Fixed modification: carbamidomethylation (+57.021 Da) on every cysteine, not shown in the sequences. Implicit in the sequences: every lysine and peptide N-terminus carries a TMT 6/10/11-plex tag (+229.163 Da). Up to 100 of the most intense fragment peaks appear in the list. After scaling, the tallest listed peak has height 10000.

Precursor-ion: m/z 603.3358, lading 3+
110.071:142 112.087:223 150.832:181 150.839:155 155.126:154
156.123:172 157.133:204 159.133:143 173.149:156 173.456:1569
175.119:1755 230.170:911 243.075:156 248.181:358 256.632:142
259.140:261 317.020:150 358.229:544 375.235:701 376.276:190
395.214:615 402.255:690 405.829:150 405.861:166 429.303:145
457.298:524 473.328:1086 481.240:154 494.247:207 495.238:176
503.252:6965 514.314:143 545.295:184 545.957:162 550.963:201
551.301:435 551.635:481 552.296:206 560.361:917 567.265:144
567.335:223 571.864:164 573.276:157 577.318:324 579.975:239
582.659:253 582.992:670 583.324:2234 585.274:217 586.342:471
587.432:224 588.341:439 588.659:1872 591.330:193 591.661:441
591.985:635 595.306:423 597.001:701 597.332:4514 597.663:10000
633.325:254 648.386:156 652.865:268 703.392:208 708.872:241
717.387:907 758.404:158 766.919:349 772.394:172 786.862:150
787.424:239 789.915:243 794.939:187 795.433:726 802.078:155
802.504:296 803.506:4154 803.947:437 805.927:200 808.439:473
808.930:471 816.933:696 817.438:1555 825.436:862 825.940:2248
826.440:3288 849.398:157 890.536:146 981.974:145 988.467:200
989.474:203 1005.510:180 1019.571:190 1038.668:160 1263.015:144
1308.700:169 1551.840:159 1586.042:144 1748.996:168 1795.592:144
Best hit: KTDSEREEVTR 0.99
Elemental formula: C69[13C]8H132N20[15N]2O27
Calculated mass: 1806.9841 Da
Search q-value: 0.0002
From protein: Glutamate-rich protein 3 (ERICH3, Q5RHP9)
Organism: Homo sapiens
Peaks accounted for: 175.119 y1 | 375.235 y3 | 633.325 y5 | 395.214 y6++ | 503.252 y8++ | 587.432 b1 | 803.506 b3 | 402.255 b3++ | 890.536 b4 | 1019.571 b5 | 588.341 b6++ | 652.865 b7++ | 717.387 b8++ | 766.919 b9++ | 817.438 b10++ | 259.140 y2-NH3 | 772.394 y6-NH3 | 988.467 y8-NH3 | 494.247 y8-H2O++ | 708.872 b8-NH3++ | 758.404 b9-NH3++ | 808.439 b10-H2O++ | 808.930 b10-NH3++ | 597.332 parent-H2O+++ | 597.663 parent-NH3+++ | 112.087 imm. R-NH3 | 230.170 whole tag | 989.474 y8-NH3 M+1

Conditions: The specimen is from Homo sapiens. The study asks why semen from a short ejaculatory abstinence gives better sperm quality and IVF outcomes. Normal men gave a semen sample after 3–7 days of abstinence and a second one after 1–3 hours, and sperm proteomes and protein lysine modifications were compared between the two abstinence periods. Experimental condition: material: sperm from semen; clinical group: normal. Protein digestion was performed with trypsin. MS/MS on Orbitrap Fusion, fragmentation by HCD.